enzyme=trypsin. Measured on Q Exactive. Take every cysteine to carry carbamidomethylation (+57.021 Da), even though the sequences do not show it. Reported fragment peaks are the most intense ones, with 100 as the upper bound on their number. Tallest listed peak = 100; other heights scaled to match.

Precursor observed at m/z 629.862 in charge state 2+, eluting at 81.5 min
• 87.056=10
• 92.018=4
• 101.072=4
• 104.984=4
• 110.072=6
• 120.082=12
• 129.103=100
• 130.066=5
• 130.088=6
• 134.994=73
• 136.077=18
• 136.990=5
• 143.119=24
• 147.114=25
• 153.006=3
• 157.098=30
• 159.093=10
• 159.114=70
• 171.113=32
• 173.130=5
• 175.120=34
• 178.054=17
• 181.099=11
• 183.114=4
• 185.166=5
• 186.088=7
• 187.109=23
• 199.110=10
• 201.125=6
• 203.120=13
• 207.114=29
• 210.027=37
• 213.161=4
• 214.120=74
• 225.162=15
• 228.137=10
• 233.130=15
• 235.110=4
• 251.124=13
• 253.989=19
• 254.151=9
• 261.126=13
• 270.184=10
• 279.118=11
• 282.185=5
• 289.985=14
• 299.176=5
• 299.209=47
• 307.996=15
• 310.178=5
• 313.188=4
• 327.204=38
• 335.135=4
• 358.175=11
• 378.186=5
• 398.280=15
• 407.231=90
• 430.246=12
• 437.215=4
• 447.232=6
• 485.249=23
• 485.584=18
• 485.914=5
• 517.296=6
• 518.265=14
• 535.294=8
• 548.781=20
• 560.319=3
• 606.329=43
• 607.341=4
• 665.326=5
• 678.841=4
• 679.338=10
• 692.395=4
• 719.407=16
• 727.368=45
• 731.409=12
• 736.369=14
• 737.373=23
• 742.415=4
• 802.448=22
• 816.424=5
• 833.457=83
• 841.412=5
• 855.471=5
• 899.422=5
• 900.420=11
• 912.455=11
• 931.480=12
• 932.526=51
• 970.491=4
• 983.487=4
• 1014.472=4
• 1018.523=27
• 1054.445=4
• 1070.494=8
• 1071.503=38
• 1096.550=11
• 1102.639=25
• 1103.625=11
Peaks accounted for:
y1: 147.114
y2: 310.178
y3: 407.231
y4: 535.294
y5: 606.329
y6: 719.407
y7: 833.457
y8: 932.526
y10: 1102.639
b2: 157.098
b3: 214.120
b4: 327.204
y1-NH3: 130.088
y4-NH3: 518.265
y7-NH3: 816.424
a2: 129.103
a4: 299.209
internal-VGL: 270.184
internal-NIA: 299.176
internal-IAQ: 313.188
immonium N: 87.056
immonium Q: 101.072
immonium Y: 136.077
Matches:
1. GVGLVNIAQPYK, probability 0.99
Modified residues: none
Explained intensity: 41%
Observed mass: 1257.709 Da